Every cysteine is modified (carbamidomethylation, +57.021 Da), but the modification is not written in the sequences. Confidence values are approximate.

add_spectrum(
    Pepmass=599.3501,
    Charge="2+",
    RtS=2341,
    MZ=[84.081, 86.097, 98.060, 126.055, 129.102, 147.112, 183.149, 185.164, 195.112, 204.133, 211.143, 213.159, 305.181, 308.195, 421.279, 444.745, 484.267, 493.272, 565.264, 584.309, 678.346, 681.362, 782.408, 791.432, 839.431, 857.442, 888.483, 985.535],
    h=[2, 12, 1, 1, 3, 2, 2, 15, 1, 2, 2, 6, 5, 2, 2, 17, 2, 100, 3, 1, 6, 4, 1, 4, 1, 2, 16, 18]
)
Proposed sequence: IVPPILMETGK
Reliability: secure, 99%
Calculated mass: 1196.6839 Da
Mass error: +1.5 ppm
Explained intensity: 97%
Backbone bonds with an ion: 8 of 10
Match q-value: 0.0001
Species: Nezara viridula
Observed mass: 1196.686 Da
Assignments: 147.112 y1 | 204.133 y2 | 305.181 y3 | 565.264 y5 | 678.346 y6 | 791.432 y7 | 888.483 y8 | 444.745 y8++ | 985.535 y9 | 493.272 y9++ | 213.159 b2 | 129.102 y1-H2O | 484.267 y9-H2O++ | 185.164 a2 | 183.149 PI-CO internal | 195.112 PP internal | 211.143 PI internal | 308.195 PPI internal | 421.279 PPIL internal | 584.309 PILME internal | 681.362 PPILME internal | 84.081 imm(K-NH3) | 86.097 imm(L/I)

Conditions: The biological material was derived from Nezara viridula. Sample details: material: salivary glands; sex and stage: mature female; extract: soluble protein extract, trypsin digest. Digested with trypsin. The measurements were made on Q Exactive Plus.